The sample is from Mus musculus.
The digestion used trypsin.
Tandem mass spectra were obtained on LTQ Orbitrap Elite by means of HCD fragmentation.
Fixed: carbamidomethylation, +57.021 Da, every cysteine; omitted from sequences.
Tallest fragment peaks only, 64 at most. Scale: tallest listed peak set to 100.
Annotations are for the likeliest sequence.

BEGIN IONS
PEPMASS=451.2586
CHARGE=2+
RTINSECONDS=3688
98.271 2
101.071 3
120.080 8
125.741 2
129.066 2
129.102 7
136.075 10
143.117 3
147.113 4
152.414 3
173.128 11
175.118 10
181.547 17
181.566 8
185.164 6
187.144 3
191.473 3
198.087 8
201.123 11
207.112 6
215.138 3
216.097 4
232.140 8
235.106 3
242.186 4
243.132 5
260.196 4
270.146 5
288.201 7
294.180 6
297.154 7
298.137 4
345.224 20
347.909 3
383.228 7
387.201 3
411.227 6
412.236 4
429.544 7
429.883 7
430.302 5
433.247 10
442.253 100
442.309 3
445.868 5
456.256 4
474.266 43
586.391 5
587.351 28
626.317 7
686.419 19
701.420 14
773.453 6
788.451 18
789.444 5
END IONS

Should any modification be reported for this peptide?
None.

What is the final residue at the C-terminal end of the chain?
Arginine [R].

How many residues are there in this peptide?
The peptide has 8 residues.

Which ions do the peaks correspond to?
101.071 = a1, 175.118 = y1, 198.087 = b2-H2O, 215.138 = int IE-CO, 216.097 = b2, 232.140 = y2, 243.132 = int IE, 294.180 = y5 2+, 297.154 = b3-H2O, 298.137 = b3-NH3, 345.224 = y3, 411.227 = b4-NH3, 442.253 = precursor-H2O 2+, 456.256 = y4-H2O, 474.266 = y4, 587.351 = y5, 686.419 = y6, 773.453 = y7

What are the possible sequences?
1. QSVIELGR [99%]

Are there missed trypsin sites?
Zero.

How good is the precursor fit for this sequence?
We calculate m/z 451.2587, so the error is -0.3 ppm.